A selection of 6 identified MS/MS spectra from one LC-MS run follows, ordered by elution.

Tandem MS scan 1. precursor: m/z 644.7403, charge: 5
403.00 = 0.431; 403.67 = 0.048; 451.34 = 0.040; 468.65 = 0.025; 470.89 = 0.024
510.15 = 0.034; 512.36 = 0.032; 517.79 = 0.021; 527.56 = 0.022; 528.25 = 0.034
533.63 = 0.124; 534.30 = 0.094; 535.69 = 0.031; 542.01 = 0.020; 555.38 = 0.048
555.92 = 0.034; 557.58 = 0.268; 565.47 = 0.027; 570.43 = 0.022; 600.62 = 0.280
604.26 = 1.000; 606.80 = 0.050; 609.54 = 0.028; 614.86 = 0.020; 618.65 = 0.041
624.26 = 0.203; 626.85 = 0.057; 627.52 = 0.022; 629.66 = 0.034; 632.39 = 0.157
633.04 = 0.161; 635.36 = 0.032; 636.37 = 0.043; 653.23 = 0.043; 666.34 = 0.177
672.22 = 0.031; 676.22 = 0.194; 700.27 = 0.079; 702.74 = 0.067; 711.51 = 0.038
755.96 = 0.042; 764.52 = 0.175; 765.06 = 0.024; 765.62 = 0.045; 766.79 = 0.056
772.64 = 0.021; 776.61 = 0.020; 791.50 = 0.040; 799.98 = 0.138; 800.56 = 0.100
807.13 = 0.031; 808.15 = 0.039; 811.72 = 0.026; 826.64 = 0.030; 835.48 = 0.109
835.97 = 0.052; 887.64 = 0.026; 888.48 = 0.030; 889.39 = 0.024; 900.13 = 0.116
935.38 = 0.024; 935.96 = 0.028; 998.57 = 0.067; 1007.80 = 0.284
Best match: (tmtpro)-NQEAGHEAAGEEAAEASGPPEK(tmtpro)K(tmtpro) (very high)
Modifications: a TMTpro tag on the N-terminus, a TMTpro tag on K22 and a TMTpro tag on K23; Cleavages seen: 8 of 22; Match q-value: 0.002; Source protein: Cell growth-regulating nucleolar protein (Lyar, Q08288); Organism: Mus musculus
Peak labels: 604.26 (y5(2+)); 403.00 (b5(2+)); 1007.80 (b18(2+)); 676.22 (b3 or y7(2+)); 764.52 (b12(2+)); 632.39 (y6(2+)); 799.98 (b13(2+)); 900.13 (b15(2+)); 835.48 (b14(2+)); 451.34 (y1)

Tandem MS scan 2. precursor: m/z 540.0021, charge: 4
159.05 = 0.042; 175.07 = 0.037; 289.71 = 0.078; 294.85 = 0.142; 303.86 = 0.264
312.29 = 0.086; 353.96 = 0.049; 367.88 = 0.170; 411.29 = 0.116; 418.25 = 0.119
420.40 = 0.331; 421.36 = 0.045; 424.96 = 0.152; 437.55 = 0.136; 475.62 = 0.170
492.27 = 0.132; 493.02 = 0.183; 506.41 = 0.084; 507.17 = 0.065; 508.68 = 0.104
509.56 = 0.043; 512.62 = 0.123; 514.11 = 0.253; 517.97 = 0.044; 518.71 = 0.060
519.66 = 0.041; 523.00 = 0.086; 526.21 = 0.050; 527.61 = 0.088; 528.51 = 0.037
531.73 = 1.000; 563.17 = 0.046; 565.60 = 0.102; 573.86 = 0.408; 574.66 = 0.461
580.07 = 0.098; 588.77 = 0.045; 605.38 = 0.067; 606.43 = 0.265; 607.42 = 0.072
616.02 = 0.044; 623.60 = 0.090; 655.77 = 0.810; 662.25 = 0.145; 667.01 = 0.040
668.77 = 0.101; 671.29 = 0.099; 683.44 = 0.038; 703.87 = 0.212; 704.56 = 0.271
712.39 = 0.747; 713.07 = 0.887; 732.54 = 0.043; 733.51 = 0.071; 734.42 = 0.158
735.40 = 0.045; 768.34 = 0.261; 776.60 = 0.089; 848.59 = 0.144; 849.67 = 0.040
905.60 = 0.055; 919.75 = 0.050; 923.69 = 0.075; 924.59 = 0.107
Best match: (tmtpro)-DWQNYYYHHQQDR (very high)
Modifications: a TMTpro tag on the N-terminus; Cleavages seen: 10 of 12; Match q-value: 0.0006; Source protein: Heterogeneous nuclear ribonucleoprotein U-like protein 2 (Hnrnpul2, Q00PI9); Organism: Mus musculus
Peak labels: 655.77 (y9(2+)); 712.39 (y10(2+)); 573.86 (y8(2+)); 420.40 (b1); 606.43 (b2); 303.86 (b2(2+)); 367.88 (b3(2+)); 475.62 (y10(3+)); 734.42 (b3); 424.96 (b4(2+)); 848.59 (b4); 437.55 (y9(3+)); 492.27 (y7(2+)); 418.25 (y3); 623.60 (b11(3+)); 776.60 (y11(2+)); 607.42 (b2 iso1); 421.36 (b1 iso1); 735.40 (b3 iso1); 159.05 (imm W); 849.67 (b4 iso1); 683.44 (y5); 175.07 (y1)

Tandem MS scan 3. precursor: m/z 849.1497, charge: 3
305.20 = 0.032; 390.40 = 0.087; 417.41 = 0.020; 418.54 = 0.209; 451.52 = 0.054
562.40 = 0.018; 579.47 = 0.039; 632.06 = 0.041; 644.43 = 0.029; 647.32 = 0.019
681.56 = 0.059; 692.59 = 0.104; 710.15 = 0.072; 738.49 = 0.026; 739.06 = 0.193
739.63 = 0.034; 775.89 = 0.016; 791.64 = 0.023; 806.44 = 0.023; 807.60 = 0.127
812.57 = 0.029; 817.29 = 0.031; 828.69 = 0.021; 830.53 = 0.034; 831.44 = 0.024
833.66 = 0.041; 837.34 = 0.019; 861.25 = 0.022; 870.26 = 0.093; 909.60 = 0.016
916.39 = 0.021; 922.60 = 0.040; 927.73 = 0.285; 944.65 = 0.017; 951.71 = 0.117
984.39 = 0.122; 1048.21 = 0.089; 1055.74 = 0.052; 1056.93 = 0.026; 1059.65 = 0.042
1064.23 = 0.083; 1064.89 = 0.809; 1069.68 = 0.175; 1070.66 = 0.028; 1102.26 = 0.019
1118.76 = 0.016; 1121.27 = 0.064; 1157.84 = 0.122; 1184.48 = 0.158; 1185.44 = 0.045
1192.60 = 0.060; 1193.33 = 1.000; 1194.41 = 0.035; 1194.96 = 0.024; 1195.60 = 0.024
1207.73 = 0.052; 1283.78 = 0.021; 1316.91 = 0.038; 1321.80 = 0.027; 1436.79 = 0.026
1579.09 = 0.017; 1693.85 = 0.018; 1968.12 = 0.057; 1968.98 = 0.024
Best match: (tmtpro)-IPEGEK(tmtpro)VDFDDIQK(tmtpro) (very high)
Modifications: a TMTpro tag on the N-terminus, a TMTpro tag on K6 and a TMTpro tag on K14; Cleavages seen: 11 of 13; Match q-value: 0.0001; Source protein: Troponin T, fast skeletal muscle (Tnnt3, Q9QZ47); Organism: Mus musculus
Peak labels: 1064.89 (y13(2+)); 927.73 (b11(2+)); 418.54 (b1); 739.06 (b8(2+)); 1069.68 (y6); 1184.48 (y7); 807.60 (y4); 984.39 (b12(2+)); 951.71 (y11(2+)); 692.59 (y3); 870.26 (b10(2+)); 1048.21 (b13(2+)); 390.40 (a1); 681.56 (b7(2+)); 451.52 (y1); 1055.74 (y13-H2O(2+)); 1185.44 (y7 iso1); 632.06 (b6(2+)); 922.60 (y5); 579.47 (y2); 830.53 (b5); 644.43 (b3); 1070.66 (y6 iso1); 861.25 (b10-H2O(2+)); 1283.78 (y8)

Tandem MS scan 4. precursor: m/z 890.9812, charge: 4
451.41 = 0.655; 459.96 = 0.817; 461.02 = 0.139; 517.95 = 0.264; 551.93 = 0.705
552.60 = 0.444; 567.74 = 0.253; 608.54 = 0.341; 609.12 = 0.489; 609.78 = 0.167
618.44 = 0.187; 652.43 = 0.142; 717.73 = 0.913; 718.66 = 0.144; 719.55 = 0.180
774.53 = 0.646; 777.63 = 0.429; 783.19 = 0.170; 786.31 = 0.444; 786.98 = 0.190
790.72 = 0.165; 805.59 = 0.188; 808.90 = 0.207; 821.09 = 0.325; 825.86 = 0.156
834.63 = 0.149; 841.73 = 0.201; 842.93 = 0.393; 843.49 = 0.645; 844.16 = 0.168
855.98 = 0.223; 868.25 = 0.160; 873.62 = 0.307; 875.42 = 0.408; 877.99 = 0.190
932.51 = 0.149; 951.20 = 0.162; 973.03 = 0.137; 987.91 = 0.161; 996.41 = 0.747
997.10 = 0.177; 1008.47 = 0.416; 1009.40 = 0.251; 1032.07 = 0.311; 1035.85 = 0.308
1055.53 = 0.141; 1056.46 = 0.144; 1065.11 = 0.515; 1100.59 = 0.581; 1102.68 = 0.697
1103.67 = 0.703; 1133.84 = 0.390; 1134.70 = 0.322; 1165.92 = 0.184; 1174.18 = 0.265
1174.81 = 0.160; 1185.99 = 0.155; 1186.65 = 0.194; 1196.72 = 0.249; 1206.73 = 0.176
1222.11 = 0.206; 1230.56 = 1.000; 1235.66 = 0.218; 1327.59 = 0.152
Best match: (tmtpro)-SILGDMLVTQALDSQNPEELPSPEQLK(tmtpro) (high)
Modifications: a TMTpro tag on the N-terminus and a TMTpro tag on K27; Cleavages seen: 9 of 26; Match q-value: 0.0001; Source protein: 1-phosphatidylinositol 4,5-bisphosphate phosphodiesterase delta-3 (Plcd3, Q8K2J0); Organism: Mus musculus
Peak labels: 1230.56 (b20(2+)); 459.96 (y5(2+)); 996.41 (b16(2+)); 551.93 (y7(2+)); 1102.68 (y7); 451.41 (y1); 1008.47 (y15(2+)); 875.42 (b14(2+)); 1133.84 (b8); 608.54 (y8(2+)); 1134.70 (b8 iso1); 1035.85 (b17-H2O(2+)); 618.44 (b3)

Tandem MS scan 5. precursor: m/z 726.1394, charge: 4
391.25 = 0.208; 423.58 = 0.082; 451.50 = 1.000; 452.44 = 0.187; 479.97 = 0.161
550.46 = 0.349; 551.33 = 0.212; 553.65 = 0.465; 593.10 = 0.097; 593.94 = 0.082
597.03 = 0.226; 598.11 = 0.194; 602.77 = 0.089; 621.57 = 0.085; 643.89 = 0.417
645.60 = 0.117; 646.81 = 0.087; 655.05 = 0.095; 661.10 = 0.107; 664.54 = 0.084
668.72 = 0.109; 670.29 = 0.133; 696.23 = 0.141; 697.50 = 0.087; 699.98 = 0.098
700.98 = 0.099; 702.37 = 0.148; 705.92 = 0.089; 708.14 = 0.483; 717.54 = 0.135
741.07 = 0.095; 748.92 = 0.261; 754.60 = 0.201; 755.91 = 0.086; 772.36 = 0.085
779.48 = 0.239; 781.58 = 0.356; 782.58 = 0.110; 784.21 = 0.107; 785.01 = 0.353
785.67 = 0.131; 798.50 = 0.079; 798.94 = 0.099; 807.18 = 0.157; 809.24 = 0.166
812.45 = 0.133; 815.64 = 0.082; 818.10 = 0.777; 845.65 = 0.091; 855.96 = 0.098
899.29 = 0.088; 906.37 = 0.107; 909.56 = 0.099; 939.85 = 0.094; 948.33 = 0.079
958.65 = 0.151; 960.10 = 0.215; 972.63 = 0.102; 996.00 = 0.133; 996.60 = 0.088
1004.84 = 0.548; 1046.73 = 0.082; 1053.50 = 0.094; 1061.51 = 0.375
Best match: (tmtpro)-ELLNALFSNPM(ox)DDNLIC(cam)AVK(tmtpro) (high)
Modifications: a TMTpro tag on the N-terminus, oxidation on M11, carbamidomethylation on C17 and a TMTpro tag on K20; Cleavages seen: 10 of 19; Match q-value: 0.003; Source protein: Polyadenylate-binding protein-interacting protein 1 (Paip1, Q8VE62); Organism: Mus musculus
Peak labels: 451.50 (y1); 1004.84 (b15(2+)); 553.65 (b7(2+)); 1061.51 (b16(2+)); 781.58 (y4); 550.46 (y2); 452.44 (y1 iso1); 958.65 (b6); 782.58 (y4 iso1); 972.63 (y14(2+)); 845.65 (b5); 899.29 (y13(2+)); 621.57 (y3); 948.33 (b14(2+)); 798.50 (y11(2+))

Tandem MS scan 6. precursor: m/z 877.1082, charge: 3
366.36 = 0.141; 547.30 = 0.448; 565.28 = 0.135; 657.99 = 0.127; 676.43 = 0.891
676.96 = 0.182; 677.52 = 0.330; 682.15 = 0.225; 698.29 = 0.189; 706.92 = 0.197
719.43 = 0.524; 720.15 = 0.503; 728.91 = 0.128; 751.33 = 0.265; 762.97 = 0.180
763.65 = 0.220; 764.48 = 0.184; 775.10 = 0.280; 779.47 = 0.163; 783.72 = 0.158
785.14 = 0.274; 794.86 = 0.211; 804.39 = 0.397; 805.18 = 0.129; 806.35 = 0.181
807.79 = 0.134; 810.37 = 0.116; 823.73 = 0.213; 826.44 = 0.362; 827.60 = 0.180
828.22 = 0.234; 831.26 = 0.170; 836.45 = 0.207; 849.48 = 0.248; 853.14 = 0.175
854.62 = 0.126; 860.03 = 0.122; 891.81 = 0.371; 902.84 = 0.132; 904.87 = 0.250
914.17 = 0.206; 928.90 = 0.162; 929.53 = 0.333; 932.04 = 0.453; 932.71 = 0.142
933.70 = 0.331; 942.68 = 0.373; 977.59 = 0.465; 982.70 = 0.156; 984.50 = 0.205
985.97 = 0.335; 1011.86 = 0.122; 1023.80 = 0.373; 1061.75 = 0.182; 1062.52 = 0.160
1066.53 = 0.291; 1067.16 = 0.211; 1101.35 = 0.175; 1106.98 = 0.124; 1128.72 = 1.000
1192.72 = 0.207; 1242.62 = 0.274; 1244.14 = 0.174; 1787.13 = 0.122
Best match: (tmtpro)-EFFDVWPVLMGEAQPYSGPR (high)
Modifications: a TMTpro tag on the N-terminus; Cleavages seen: 7 of 19; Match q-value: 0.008; Source protein: Rod cGMP-specific 3',5'-cyclic phosphodiesterase subunit beta (Pde6b, P23440); Organism: Mus musculus
Peak labels: 1128.72 (b6); 676.43 (y6); 977.59 (b14(2+)); 804.39 (y7); 942.68 (b5); 785.14 (b10(2+)); 751.33 (y14(2+)); 1192.72 (y11); 1061.75 (y10); 1787.13 (y16)

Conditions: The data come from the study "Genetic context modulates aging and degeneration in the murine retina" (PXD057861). organism=Mus musculus. Experimental condition: material: retina; mixed conditions: nine mouse strains at 4, 12 and 18 months, both sexes, plus pooled carrier channel. Digested with trypsin. Recorded with CID fragmentation (instrument: Orbitrap Eclipse). Fragment masses are of low resolution, good to about 0.5 m/z.